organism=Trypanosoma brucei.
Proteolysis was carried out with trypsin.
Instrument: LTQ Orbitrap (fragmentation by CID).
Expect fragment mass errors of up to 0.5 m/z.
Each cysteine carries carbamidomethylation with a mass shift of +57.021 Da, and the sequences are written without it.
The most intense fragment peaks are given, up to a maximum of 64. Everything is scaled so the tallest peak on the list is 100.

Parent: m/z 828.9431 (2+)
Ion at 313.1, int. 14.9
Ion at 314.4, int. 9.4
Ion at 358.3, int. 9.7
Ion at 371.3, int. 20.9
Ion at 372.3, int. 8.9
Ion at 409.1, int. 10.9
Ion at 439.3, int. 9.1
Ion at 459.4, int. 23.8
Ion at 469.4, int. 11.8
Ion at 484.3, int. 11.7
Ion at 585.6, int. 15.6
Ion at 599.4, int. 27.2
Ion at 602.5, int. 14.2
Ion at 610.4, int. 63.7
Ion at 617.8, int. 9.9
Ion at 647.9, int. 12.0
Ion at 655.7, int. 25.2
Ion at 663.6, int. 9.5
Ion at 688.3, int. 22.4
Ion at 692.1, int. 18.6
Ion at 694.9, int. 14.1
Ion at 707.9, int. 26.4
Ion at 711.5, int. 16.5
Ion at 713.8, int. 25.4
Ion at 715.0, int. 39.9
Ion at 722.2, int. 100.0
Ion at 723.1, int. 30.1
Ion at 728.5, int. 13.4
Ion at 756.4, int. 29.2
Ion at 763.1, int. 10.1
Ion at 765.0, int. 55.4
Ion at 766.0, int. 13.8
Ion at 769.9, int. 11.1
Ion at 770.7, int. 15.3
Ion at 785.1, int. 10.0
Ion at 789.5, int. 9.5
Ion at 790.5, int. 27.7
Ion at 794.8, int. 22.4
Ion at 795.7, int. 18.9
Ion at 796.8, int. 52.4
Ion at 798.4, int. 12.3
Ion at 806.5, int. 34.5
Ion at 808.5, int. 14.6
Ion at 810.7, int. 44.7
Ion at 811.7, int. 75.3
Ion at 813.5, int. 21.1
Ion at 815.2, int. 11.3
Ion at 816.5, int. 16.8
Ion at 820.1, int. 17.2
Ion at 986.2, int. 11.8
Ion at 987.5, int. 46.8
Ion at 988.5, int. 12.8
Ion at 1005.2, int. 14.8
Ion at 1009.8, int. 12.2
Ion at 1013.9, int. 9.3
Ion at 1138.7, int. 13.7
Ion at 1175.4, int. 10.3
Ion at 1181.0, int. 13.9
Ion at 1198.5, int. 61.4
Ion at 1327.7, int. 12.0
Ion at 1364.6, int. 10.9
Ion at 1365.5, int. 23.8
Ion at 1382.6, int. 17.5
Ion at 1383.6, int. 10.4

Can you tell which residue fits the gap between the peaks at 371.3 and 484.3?
gap=113.0; residue=leucine or isoleucine (L/I); residue mass=113.1

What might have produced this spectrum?
VDRLPGADYPNPSKK (0.90)

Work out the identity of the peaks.
371.3 -> b3, 459.4 -> y4, 484.3 -> b4, 610.4 -> a6, 722.2 -> y13^2+, 806.5 -> b8-H2O, 816.5 -> y7-NH3, 820.1 -> parent-H2O^2+, 987.5 -> b9, 988.5 -> b9 isotope, 1198.5 -> b11, 1382.6 -> b13, 1383.6 -> b13 isotope

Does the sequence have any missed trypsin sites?
Count: 2. Location: after R3 and K14.

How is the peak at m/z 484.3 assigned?
What appears at m/z 484.3 is b4, namely the first 4 residues (VDRL), charge 1+.

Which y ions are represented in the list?
y4 and y13.